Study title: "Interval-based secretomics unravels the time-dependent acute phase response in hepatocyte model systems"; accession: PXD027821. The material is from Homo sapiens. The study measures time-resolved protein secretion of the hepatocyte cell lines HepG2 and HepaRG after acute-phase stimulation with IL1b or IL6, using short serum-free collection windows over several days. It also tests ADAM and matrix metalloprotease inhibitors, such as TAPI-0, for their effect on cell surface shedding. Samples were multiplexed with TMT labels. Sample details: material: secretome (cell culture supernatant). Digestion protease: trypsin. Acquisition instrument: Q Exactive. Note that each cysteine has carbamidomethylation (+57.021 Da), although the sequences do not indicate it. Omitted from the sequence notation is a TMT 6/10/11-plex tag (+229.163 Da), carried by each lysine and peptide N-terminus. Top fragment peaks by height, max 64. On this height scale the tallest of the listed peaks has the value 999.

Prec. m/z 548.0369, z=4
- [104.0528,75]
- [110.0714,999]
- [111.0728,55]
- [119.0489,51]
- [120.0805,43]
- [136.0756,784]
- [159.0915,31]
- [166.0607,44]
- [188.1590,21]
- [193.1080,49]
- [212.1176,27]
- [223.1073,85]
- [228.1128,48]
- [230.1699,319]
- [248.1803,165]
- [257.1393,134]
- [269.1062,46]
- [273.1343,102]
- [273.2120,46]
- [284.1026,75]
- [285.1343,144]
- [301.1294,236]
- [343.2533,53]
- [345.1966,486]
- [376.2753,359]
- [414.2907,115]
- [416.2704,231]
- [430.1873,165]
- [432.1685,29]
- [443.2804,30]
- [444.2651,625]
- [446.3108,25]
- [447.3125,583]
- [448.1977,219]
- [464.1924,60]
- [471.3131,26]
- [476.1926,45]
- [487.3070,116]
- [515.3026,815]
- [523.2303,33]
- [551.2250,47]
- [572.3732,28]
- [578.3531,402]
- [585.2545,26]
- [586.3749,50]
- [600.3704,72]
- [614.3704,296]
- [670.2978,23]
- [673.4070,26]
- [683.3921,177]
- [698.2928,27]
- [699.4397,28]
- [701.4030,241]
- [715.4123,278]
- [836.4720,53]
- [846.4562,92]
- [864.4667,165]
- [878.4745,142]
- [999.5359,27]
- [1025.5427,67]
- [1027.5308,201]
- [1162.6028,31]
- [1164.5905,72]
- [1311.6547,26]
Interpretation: DVAVSYYHFYHMAK
Match confidence: 0.99
PTMs: only the fixed ones
Backbone bonds with an ion: 13 of 13
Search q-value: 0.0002
Precursor neutral mass: 2188.118 Da
Order taken from the database: none
Fragment ions:
- [104.0528,75] immonium M
- [110.0714,999] immonium H
- [111.0728,55] none
- [119.0489,51] none
- [120.0805,43] immonium F
- [136.0756,784] immonium Y
- [159.0915,31] none
- [166.0607,44] none
- [188.1590,21] none
- [193.1080,49] none
- [212.1176,27] none
- [223.1073,85] none
- [228.1128,48] none
- [230.1699,319] whole tag
- [248.1803,165] none
- [257.1393,134] internal-HF-CO
- [269.1062,46] internal-HM
- [273.1343,102] internal-YH-CO
- [273.2120,46] none
- [284.1026,75] none
- [285.1343,144] internal-HF
- [301.1294,236] internal-YH
- [343.2533,53] none
- [345.1966,486] b1
- [376.2753,359] y1
- [414.2907,115] none
- [416.2704,231] a2
- [430.1873,165] none
- [432.1685,29] internal-YHM
- [443.2804,30] none
- [444.2651,625] b2
- [446.3108,25] none
- [447.3125,583] y2
- [448.1977,219] internal-YHF
- [464.1924,60] internal-YYH
- [471.3131,26] none
- [476.1926,45] none
- [487.3070,116] a3
- [515.3026,815] b3
- [523.2303,33] none
- [551.2250,47] internal-SYYH
- [572.3732,28] none
- [578.3531,402] y3
- [585.2545,26] internal-HFYH
- [586.3749,50] a4
- [600.3704,72] none
- [614.3704,296] b4
- [670.2978,23] none
- [673.4070,26] a5
- [683.3921,177] b5-H2O
- [698.2928,27] none
- [699.4397,28] none
- [701.4030,241] b5
- [715.4123,278] y4
- [836.4720,53] a6
- [846.4562,92] b6-H2O
- [864.4667,165] b6
- [878.4745,142] y5
- [999.5359,27] a7
- [1025.5427,67] y6
- [1027.5308,201] b7
- [1162.6028,31] y7
- [1164.5905,72] b8
- [1311.6547,26] b9